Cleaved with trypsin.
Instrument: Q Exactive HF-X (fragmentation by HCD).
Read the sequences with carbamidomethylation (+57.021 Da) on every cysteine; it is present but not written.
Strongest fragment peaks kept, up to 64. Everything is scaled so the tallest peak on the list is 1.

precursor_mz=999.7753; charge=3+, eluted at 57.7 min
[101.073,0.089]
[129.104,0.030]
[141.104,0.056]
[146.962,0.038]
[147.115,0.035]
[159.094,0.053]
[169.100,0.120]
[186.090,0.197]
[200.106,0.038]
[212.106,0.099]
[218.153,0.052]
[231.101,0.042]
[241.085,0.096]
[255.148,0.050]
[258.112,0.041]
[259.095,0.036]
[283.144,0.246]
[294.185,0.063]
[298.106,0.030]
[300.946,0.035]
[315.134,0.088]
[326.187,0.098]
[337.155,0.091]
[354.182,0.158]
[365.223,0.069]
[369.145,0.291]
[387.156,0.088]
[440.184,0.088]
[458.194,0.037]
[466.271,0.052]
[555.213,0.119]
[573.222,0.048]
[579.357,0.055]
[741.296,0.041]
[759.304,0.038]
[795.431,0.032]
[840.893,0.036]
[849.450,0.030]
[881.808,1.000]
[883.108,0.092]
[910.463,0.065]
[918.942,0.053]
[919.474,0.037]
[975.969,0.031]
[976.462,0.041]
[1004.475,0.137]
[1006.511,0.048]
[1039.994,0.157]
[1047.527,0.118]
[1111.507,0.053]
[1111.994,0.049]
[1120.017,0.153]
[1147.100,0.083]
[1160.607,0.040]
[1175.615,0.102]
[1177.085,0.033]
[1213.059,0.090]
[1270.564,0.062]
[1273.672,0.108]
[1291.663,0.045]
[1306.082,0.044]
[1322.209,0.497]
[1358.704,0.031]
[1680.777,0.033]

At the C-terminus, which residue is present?
K (lysine).

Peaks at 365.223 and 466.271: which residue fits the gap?
The peaks are 101.048 apart, matching threonine (T) with residue mass 101.048.

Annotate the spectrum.
147.12 = y1 | 218.15 = y2 | 365.22 = y3 | 466.27 = y4 | 579.36 = y5 | 795.43 = y7 | 910.46 = y8 | 1047.53 = y9 | 1160.61 = y10 | 1291.66 = y11 | 1680.78 = y14 | 840.89 = y14++ | 918.94 = y16++ | 975.97 = y17++ | 1004.48 = y18++ | 1039.99 = y19++ | 1120.02 = y20++ | 1213.06 = y21++ | 1270.56 = y22++ | 1306.08 = y23++ | 259.10 = b2 | 387.16 = b3 | 458.19 = b4 | 573.22 = b5 | 759.30 = b6 | 129.10 = y1-H2O | 241.09 = b2-H2O | 369.15 = b3-H2O | 440.18 = b4-H2O | 555.21 = b5-H2O | 741.30 = b6-H2O | 231.10 = a2 | 315.13 = QAD internal | 101.07 = imm Q | 159.09 = imm W | 976.46 = y17++ 13C

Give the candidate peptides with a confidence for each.
EEQADWCAGNGVEMEMLHDTDLTFAK
Posterior probability: 99%
Other possibilities: none

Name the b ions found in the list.
b2, b3, b4, b5 and b6.

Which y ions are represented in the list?
y1, y2, y3, y4, y5, y7, y8, y9, y10, y11, y14, y16, y17, y18, y19, y20, y21, y22 and y23.